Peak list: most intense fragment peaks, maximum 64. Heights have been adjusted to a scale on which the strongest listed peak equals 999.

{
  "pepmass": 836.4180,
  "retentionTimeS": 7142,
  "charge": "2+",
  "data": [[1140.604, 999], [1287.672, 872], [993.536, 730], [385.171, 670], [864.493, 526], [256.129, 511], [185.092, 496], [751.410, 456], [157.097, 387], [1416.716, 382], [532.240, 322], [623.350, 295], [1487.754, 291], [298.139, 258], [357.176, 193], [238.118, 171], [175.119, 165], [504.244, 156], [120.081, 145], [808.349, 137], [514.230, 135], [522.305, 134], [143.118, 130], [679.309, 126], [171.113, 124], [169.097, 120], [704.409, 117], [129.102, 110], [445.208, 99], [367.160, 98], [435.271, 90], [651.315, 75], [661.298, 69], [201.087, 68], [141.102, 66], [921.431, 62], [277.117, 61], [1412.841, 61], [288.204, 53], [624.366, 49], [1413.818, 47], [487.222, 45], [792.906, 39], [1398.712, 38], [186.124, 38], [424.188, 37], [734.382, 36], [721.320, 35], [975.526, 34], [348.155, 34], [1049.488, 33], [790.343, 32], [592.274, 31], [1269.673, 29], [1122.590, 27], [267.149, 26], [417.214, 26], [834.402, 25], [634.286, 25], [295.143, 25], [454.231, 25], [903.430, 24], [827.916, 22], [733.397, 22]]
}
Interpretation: SPAEFFELQTSFIR
Match confidence: 65%
Other possibilities: SPAEFFELQTSFLR (prob. 30%)
Leucine and isoleucine cannot be told apart here.
Observed mass: 1670.821 Da
Assignments, taking the likeliest candidate:
120.081	Imm-F
141.102	internal PA-28
157.097	a2
169.097	internal PA
175.119	y1
185.092	b2
201.087	internal AE
238.118	b3-18
256.129	b3
267.149	internal FF-28
277.117	internal EF
288.204	y2
295.143	internal FF
298.139	internal PAE
348.155	internal AEF
357.176	a4
367.160	b4-18
385.171	b4
424.188	internal EFF
435.271	y3
445.208	internal PAEF
504.244	a5
514.230	b5-18
522.305	y4
532.240	b5
592.274	internal PAEFF
623.350	y5
651.315	a6
661.298	b6-18
679.309	b6
721.320	internal PAEFFE
733.397	y6-18
734.382	y6-17
751.410	y6
790.343	b7-18
792.906	y13^2
808.349	b7
827.916	prec-17^2
864.493	y7
903.430	b8-18
921.431	b8
975.526	y8-18
993.536	y8
1049.488	b9
1122.590	y9-18
1140.604	y9
1269.673	y10-18
1287.672	y10
1398.712	y11-18
1416.716	y11
1487.754	y12

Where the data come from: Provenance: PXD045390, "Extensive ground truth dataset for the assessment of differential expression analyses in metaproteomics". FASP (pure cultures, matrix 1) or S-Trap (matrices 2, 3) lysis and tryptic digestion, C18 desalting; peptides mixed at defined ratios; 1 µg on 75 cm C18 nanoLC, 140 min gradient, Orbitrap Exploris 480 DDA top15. The sample was digested using trypsin. Measured on Orbitrap Exploris 480 (HCD).